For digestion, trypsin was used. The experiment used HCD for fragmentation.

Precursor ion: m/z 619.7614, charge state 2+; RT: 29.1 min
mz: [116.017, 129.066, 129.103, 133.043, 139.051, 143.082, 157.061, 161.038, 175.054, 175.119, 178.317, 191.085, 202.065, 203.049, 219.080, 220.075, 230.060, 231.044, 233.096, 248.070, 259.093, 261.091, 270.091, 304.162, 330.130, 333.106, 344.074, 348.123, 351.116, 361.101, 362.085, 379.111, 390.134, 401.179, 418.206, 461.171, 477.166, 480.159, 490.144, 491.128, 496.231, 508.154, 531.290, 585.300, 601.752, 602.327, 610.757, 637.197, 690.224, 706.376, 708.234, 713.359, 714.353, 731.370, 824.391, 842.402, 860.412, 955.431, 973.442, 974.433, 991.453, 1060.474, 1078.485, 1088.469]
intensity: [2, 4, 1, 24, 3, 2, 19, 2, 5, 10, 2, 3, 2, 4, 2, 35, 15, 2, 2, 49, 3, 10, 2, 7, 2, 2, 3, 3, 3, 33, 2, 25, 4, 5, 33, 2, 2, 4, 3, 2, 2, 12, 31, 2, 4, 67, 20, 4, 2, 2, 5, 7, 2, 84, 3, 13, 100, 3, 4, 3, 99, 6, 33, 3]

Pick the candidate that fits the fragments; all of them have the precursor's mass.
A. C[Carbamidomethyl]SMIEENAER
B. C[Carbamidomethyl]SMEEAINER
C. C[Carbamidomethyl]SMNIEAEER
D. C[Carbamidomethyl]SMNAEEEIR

Selected: B, C[Carbamidomethyl]SMEEAINER. Looking at matched b and y ions, we get 8 for A, 15 for B, 8 for C and 7 for D.

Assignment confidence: 99%
Marked peaks:
ion	m/z
a1+	133.043
y1+	175.119
SM-CO internal	191.085
SM internal	219.080
a2+	220.075
b2-H2O+	230.060
ME-CO internal	233.096
b2+	248.070
EE internal	259.093
ME internal	261.091
y2+	304.162
EEA internal	330.130
SME internal	348.123
a3+	351.116
b3-H2O+	361.101
b3+	379.111
MEE internal	390.134
y3-NH3+	401.179
y3+	418.206
MEEA internal	461.171
SMEE internal	477.166
a4+	480.159
b4-H2O+	490.144
y8++	496.231
b4+	508.154
y4+	531.290
y5-NH3+	585.300
y5+	602.327
parent-H2O++	610.757
b5+	637.197
b6-H2O+	690.224
b6+	708.234
y6-H2O+	713.359
y6+	731.370
y7-H2O+	842.402
y7+	860.412
y8-H2O+	973.442
y8-NH3+	974.433
y8+	991.453
y9-H2O+	1060.474
y9+	1078.485